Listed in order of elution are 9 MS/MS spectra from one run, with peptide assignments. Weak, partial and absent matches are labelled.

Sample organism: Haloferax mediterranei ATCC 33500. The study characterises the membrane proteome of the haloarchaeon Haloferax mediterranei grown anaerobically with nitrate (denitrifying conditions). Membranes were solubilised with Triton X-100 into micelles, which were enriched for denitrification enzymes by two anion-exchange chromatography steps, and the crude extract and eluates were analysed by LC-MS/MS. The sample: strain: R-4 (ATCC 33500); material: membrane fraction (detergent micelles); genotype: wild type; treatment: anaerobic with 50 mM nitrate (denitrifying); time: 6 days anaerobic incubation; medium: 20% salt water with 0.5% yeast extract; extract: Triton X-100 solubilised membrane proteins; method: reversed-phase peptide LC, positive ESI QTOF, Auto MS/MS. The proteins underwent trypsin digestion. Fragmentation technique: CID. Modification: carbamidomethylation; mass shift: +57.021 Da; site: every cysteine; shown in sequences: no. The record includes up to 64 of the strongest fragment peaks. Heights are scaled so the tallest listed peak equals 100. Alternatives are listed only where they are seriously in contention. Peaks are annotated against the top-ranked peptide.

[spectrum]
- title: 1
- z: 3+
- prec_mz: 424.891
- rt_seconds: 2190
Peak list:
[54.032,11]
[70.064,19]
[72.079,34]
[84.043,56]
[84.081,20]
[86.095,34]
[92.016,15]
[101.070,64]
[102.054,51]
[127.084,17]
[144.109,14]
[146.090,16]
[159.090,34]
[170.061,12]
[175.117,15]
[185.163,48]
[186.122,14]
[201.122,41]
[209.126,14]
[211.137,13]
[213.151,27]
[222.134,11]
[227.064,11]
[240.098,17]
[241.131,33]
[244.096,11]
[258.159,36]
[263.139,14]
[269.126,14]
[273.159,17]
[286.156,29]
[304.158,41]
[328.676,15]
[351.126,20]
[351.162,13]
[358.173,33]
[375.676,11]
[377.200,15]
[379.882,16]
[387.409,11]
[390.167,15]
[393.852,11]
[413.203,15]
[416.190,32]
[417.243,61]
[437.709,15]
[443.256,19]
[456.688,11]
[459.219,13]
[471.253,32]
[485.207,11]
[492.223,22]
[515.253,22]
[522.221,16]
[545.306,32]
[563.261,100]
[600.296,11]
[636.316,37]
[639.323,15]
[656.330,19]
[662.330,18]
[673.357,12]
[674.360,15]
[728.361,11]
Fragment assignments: imm. Q (101.070), y3 (417.243), imm. E-H2O (84.043), imm. E (102.054), y2 (304.158), imm. L/I (86.095), b3 (358.173), b4 (471.253), y4 (545.306), y2-H2O (286.156), y5-NH3 (656.330), a4 (443.256), y4²⁺ (273.159), y1 (175.117), y5-NH3²⁺ (328.676), y3²⁺ (209.126), y5 (673.357), b5 (600.296), b6 (728.361)
Assignment: K[+43.0058]ADIEQQIER (moderate, 80%) / [+43.0058]-KADIEQQIER (very low, 5%)
The doubt is over which residue is modified.

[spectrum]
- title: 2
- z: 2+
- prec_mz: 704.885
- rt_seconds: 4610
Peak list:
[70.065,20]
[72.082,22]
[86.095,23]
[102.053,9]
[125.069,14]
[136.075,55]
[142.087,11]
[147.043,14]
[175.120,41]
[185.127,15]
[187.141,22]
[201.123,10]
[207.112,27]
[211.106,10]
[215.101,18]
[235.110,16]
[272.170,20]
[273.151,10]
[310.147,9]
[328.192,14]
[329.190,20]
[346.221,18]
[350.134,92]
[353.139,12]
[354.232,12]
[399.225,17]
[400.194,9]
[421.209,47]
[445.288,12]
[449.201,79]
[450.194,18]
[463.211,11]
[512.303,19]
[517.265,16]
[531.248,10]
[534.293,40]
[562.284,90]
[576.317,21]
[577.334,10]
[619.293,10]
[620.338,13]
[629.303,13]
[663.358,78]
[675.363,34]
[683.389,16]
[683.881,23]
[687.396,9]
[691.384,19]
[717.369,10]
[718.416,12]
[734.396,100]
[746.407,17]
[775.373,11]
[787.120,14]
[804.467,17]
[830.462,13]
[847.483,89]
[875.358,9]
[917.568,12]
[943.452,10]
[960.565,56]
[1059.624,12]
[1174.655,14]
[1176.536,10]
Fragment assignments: y6 (734.396), b3 (350.134), b5 (562.284), y7 (847.483), b4 (449.201), y5 (663.358), y8 (960.565), imm. Y (136.075), a4 (421.209), y1 (175.120), a5 (534.293), b6 (675.363), a2 (207.112), imm. L/I (86.095), imm. V (72.082), y2-NH3 (329.190), y2 (346.221), int(DV) (215.101), b7 (746.407), int(ADVI) (399.225), b2 (235.110), int(LA) (185.127), y10 (1174.655), y7-NH3 (830.462), a7 (718.416), y3 (445.288), y9 (1059.624), y6-NH3 (717.369)
Assignment: YADVILASMVK[+43.0058]R (high, 90%)

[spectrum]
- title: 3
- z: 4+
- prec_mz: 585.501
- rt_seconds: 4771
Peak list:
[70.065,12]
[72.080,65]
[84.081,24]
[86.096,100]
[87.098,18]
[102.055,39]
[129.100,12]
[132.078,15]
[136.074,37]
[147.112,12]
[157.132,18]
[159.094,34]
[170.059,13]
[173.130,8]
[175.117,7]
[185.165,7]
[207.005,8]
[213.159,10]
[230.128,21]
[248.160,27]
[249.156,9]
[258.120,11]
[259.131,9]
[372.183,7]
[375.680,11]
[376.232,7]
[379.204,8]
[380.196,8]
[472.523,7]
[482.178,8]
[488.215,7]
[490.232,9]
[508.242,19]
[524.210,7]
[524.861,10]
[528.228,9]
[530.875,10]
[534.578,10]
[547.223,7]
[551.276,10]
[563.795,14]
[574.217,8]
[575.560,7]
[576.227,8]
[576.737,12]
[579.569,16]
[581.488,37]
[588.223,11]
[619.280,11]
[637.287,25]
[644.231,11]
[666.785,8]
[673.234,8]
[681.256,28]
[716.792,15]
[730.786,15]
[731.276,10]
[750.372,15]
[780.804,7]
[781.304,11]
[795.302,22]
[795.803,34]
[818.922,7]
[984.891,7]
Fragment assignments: imm. L/I (86.096), imm. V (72.080), imm. E (102.055), imm. Y (136.074), imm. W (159.094), y2 (248.160), y5 (637.287), imm. K-NH3 (84.081), a2 (230.128), y4 (508.242), imm. L/I iso1 (87.098), y6 (750.372), y1 (147.112), b2 (258.120), y5-H2O (619.280), y13²⁺ iso1 (781.304), y4-H2O (490.232), y3 (379.204), y13²⁺ (780.804), y17²⁺ (984.891)
Assignment: WAISSAYNDEEGVEIEEMTK, carrying a potassium ion in place of a proton (+37.956 Da) at an undetermined site (low, 40%)

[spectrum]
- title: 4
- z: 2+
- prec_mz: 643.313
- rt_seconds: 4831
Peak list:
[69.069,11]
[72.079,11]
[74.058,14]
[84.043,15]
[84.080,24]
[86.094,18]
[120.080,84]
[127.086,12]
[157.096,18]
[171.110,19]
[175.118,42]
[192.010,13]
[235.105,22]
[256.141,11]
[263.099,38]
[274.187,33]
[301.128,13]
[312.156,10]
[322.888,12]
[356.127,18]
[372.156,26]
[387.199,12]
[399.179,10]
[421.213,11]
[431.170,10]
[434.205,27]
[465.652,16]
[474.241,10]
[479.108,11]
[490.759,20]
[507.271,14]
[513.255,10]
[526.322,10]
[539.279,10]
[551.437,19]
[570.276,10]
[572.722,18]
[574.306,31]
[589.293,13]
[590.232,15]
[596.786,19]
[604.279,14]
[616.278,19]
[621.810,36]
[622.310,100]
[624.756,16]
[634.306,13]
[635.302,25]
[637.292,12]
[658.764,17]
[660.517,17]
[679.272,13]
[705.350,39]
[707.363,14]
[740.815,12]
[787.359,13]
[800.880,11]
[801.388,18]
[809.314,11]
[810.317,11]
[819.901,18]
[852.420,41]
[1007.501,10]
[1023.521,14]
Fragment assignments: imm. F (120.080), y1 (175.118), y6 (852.420), y5 (705.350), b2 (263.099), y2 (274.187), y4 (574.306), b3 (434.205), a2 (235.105), y7 (1023.521), prec-H2O²⁺ (634.306), imm. V (72.079), b6-NH3 iso1 (810.317), b6-NH3 (809.314)
Assignment: FDK[+43.0058]FMNWVR (high, 85%)

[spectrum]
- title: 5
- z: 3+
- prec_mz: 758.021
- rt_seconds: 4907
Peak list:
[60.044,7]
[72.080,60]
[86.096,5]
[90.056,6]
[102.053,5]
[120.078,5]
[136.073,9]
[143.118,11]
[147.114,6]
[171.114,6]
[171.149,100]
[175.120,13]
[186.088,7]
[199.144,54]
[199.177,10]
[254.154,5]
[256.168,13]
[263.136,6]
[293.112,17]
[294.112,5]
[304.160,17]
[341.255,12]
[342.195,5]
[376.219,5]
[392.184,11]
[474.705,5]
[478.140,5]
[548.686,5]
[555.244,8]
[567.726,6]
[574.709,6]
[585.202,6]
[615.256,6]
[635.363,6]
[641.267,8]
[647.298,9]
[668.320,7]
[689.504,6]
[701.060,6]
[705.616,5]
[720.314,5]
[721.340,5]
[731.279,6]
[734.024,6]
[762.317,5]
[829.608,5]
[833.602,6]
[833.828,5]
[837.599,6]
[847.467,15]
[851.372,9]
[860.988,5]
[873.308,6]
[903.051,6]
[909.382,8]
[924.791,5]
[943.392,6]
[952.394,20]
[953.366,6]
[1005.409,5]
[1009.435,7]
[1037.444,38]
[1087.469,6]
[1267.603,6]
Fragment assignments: a2 (171.149), imm. V (72.080), b2 (199.144), y19²⁺ (1037.444), y17²⁺ (952.394), y2 (304.160), y1 (175.120), b3 (256.168), int(GL-CO) (143.118), y5 (647.298), y15²⁺ (851.372), y11²⁺ (641.267), imm. S (60.044), y10²⁺ (567.726), int(GL) (171.114), y17-H2O²⁺ (943.392), b12 (1267.603), imm. L/I (86.096), y8²⁺ (474.705), y9 (1005.409), imm. F (120.078), y6 (762.317)
Assignment: VVGLSDGELVFEGDADDLDER, carrying a sodium ion in place of a proton (+21.982 Da) at an undetermined site (high, 90%)

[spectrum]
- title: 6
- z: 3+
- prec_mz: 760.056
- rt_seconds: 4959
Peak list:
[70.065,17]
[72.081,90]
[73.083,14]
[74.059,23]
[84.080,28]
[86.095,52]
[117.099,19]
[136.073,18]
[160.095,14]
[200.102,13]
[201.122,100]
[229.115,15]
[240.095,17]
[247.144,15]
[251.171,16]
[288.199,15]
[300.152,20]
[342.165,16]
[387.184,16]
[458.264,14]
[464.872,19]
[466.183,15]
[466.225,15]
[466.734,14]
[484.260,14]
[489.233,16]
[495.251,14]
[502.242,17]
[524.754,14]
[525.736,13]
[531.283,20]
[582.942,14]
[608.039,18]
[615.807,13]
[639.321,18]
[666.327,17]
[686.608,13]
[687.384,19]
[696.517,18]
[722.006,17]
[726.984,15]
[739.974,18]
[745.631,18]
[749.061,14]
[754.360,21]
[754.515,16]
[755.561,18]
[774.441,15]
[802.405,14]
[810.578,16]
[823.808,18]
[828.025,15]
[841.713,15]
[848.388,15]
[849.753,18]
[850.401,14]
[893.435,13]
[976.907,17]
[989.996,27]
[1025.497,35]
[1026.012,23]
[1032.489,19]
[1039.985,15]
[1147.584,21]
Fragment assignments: no assignments
Assignment: no confident match

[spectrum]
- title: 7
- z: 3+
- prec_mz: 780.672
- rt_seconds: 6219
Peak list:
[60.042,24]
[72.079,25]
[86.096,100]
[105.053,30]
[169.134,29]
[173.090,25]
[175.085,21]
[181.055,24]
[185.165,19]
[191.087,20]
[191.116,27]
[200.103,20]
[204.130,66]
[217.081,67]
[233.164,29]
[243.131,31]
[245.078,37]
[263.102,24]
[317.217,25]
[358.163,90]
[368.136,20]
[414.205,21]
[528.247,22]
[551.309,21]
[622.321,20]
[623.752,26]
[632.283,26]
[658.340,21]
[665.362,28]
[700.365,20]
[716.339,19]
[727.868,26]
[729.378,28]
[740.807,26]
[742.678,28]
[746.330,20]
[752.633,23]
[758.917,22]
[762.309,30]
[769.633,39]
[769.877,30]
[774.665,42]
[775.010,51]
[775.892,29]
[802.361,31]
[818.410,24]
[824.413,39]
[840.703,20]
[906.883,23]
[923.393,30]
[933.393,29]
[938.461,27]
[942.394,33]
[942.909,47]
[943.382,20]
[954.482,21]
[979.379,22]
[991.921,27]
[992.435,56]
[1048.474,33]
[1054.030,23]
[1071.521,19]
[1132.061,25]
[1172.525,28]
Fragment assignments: imm. L/I (86.096), b3 (358.163), a2 (217.081), y2 (204.130), prec-NH3³⁺ (775.010), prec-H2O³⁺ (774.665), b2 (245.078), y19²⁺ (1048.474), y17²⁺ (942.394), y17-H2O²⁺ (933.393), y18²⁺ (991.921), y3 (317.217), imm. V (72.079), y16²⁺ (906.883), y5 (551.309)
Assignment: DELVAEAEDHIDDAVEYAIGK and a calcium ion in place of two protons (+37.947 Da), position not fixed by the fragments (low, 40%)

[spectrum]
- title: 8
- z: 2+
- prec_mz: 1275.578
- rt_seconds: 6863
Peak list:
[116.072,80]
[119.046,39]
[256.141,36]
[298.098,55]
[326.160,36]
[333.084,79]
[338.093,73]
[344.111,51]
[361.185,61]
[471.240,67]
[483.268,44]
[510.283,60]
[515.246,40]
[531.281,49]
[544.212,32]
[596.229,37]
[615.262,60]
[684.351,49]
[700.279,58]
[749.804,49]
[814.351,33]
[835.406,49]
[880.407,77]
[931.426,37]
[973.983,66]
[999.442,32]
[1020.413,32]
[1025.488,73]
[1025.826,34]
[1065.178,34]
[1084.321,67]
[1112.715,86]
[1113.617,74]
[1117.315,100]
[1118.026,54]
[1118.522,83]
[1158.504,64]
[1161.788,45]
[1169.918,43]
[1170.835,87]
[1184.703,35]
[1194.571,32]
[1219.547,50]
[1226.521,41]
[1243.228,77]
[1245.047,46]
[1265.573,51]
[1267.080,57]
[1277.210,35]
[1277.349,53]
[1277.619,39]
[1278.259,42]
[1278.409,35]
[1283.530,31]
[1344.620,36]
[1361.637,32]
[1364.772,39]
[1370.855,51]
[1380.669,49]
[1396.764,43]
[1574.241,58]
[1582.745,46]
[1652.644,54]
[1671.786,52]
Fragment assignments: y8 (880.407), b3 (338.093), y10 (1158.504), y3 (361.185), prec-NH3²⁺ (1267.080), y15 (1671.786), y5 (531.281), b12 (1277.619)
Assignment: AEDADLLETILADYDGYEVAGER + a sodium ion in place of a proton (+21.982 Da) (site open) (low, 40%)

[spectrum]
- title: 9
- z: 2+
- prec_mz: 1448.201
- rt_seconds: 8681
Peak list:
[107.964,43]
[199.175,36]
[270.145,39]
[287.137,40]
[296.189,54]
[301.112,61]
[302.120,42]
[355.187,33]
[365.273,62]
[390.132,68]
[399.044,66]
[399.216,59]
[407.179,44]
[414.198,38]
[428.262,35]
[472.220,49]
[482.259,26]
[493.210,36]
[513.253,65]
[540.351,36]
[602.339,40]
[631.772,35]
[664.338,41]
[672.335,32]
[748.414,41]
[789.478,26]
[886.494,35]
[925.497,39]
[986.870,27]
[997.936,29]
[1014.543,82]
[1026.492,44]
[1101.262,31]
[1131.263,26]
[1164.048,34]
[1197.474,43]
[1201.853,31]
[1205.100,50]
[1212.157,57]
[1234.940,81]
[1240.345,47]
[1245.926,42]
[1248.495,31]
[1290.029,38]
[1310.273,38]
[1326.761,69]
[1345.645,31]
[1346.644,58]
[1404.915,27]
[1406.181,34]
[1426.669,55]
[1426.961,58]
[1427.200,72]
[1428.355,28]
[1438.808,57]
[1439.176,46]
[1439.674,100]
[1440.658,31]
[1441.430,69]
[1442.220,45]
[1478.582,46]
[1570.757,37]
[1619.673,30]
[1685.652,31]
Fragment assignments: prec-NH3²⁺ (1439.674), b3 (301.112), prec-H2O²⁺ (1439.176), b9 (925.497), b4 (414.198), y7-H2O (886.494), y10 (1345.645), y6 (789.478)
Assignment: [+43.0058]-GEALVGELISFFEDYYDDFTIRPR (very low, 35%)